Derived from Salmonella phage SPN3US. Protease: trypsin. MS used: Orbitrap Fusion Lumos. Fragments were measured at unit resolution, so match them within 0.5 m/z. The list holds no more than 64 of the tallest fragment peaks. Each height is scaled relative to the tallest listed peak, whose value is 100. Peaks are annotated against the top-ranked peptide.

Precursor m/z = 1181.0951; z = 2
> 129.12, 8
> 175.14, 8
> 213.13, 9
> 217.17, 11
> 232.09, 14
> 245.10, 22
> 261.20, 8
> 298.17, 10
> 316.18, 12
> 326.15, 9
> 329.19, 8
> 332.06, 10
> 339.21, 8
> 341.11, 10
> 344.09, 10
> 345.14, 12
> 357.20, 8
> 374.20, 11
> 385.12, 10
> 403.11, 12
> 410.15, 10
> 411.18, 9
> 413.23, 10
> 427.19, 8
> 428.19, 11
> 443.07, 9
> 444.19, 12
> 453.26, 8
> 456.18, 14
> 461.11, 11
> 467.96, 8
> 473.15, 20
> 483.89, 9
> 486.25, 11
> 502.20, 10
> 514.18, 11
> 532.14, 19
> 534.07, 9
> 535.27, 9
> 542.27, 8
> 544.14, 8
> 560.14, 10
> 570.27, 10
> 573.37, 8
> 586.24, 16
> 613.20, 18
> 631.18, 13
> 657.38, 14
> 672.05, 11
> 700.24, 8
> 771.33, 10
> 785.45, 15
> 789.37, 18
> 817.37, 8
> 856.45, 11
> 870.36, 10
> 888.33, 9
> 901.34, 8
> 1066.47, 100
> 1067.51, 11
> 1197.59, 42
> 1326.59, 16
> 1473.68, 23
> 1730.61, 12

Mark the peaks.
y1+ 175.14, y2+ 232.09, y3+ 345.14, y4+ 473.15, y5+ 586.24, y6+ 657.38, y7+ 785.45, y8+ 856.45, y10+ 1066.47, y11+ 1197.59, y12+ 1326.59, y13+ 1473.68, b4+ 403.11, b5+ 532.14, b6+ 631.18, b8+ 789.37, b9+ 888.33, y4-NH3+ 456.18, b4-H2O+ 385.12, b5-H2O+ 514.18, b6-H2O+ 613.20, b7-H2O+ 700.24, b8-H2O+ 771.33, b9-H2O+ 870.36, y10+ M+1 1067.51

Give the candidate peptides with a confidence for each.
ASEDEVSAVFEMPLAQALQLGR
Certainty: secure

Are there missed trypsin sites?
The peptide contains none.